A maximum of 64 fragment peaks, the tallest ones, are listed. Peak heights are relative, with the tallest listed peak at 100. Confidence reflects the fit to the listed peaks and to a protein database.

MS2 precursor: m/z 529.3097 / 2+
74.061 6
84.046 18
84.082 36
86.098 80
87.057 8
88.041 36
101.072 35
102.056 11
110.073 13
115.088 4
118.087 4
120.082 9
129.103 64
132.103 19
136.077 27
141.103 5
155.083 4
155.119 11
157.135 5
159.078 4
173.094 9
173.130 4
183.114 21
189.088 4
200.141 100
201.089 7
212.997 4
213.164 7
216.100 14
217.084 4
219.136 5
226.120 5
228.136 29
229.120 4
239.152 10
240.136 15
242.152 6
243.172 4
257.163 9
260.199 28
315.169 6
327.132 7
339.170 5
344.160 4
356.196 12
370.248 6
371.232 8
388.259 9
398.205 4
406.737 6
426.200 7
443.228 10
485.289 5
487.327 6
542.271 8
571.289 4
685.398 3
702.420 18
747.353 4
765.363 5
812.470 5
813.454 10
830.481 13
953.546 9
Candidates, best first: {"NLQSQVQKL": 0.99}
PTMs: none; Theoretical neutral mass: 1056.5928 Da; Explained intensity: 60%; Protein match: Retrotransposon-derived protein PEG10 (PEG10, Q86TG7); Protein positions: 29-37; Protein's organism: Homo sapiens; Residues whose order the peaks leave open: N1-L2
Fragment ions:
74.061 6 n/a
84.046 18 immonium Q-NH3
84.082 36 immonium K-NH3
86.098 80 immonium L/I
87.057 8 a1
88.041 36 n/a
101.072 35 immonium Q
102.056 11 n/a
110.073 13 n/a
115.088 4 n/a
118.087 4 n/a
120.082 9 n/a
129.103 64 n/a
132.103 19 y1
136.077 27 n/a
141.103 5 n/a
155.083 4 n/a
155.119 11 n/a
157.135 5 n/a
159.078 4 n/a
173.094 9 n/a
173.130 4 n/a
183.114 21 n/a
189.088 4 n/a
200.141 100 a2
201.089 7 n/a
212.997 4 n/a
213.164 7 n/a
216.100 14 QS internal
217.084 4 n/a
219.136 5 n/a
226.120 5 n/a
228.136 29 b2
229.120 4 n/a
239.152 10 n/a
240.136 15 n/a
242.152 6 LQ internal
243.172 4 y2-NH3
257.163 9 QK internal
260.199 28 y2
315.169 6 SQV internal
327.132 7 n/a
339.170 5 b3-NH3
344.160 4 QSQ internal
356.196 12 b3
370.248 6 y3-H2O
371.232 8 y3-NH3
388.259 9 y3
398.205 4 n/a
406.737 6 y7-H2O++
426.200 7 b4-NH3
443.228 10 b4
485.289 5 n/a
487.327 6 y4
542.271 8 n/a
571.289 4 b5
685.398 3 y6-NH3
702.420 18 y6
747.353 4 n/a
765.363 5 n/a
812.470 5 y7-H2O
813.454 10 y7-NH3
830.481 13 y7
953.546 9 n/a

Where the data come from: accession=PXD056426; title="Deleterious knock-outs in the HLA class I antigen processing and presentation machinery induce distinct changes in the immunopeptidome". The sample comes from Homo sapiens. The sample: strain: HAP1; material: cultured cells; extract: HLA class I immunopeptides (W6/32 immunoprecipitation). Undigested sample; no protease applied. The instrument was Q Exactive HF, and the fragmentation method was HCD.